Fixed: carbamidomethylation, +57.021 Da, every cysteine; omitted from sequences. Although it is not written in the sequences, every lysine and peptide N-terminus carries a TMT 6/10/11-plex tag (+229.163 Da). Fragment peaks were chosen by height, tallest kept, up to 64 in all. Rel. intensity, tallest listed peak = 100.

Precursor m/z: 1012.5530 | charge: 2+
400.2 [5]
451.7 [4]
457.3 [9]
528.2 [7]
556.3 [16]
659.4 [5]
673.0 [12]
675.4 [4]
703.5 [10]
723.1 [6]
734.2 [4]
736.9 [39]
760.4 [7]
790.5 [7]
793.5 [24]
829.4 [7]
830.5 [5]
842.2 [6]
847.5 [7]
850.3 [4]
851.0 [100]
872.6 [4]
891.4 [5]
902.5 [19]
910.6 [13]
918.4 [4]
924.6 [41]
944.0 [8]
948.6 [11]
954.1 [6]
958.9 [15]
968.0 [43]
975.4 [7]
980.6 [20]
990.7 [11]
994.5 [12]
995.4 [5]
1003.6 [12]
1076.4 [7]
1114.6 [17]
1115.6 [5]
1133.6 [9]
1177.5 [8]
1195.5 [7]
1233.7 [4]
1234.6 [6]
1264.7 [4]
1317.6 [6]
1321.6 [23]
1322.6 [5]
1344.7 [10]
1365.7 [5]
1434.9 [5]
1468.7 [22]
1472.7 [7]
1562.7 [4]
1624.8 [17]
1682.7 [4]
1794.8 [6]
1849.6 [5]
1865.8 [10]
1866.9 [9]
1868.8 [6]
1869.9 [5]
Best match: GIGVFSTGTGASGIQSLSR - 0.99
Monoisotopic mass: 2023.0901 Da; Precursor error: +0.7 ppm; Intensity explained: 29%; Protein: INO80 complex subunit D (INO80D, Q53TQ3); Location: 689-707; Organism: Homo sapiens; Order taken from the database: G1-I2, F5-S6, G13-I14, S16-R19
Ions assigned:
400.2: b2+
457.3: b3+
556.3: b4+
675.4: a5+
703.5: b5+ or y6+
760.4: y7+
790.5: b6+
829.4: y8-H2O+
847.5: y8+
891.4: b7+
918.4: y9+
948.6: b8+
975.4: y10+
1003.6: precursor-H2O++
1076.4: y11+
1133.6: y12+
1177.5: b11+
1234.6: y13+
1264.7: b12+
1321.6: y14+ or b13+
1434.9: b14+
1468.7: y15+
1562.7: b15+
1624.8: y17+

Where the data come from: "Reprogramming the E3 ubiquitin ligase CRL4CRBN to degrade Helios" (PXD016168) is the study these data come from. The sample analysed here came from Homo sapiens. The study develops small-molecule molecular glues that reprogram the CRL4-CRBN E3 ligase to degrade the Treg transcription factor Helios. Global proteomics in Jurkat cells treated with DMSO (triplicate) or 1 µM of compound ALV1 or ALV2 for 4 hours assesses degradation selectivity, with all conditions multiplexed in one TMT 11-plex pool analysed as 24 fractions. Experimental condition: run type: fraction series; strain: Jurkat; material: cells; health: T-cell acute lymphoblastic leukemia cell line; time: 4 hours; tmt channels: vehicle (DMSO) x3, ALV1 1 µM, ALV2 1 µM; fraction: 5. Cleaved with trypsin. Instrument = Orbitrap Fusion Lumos; fragmentation = CID. Fragment masses are of low resolution, good to about 0.5 m/z.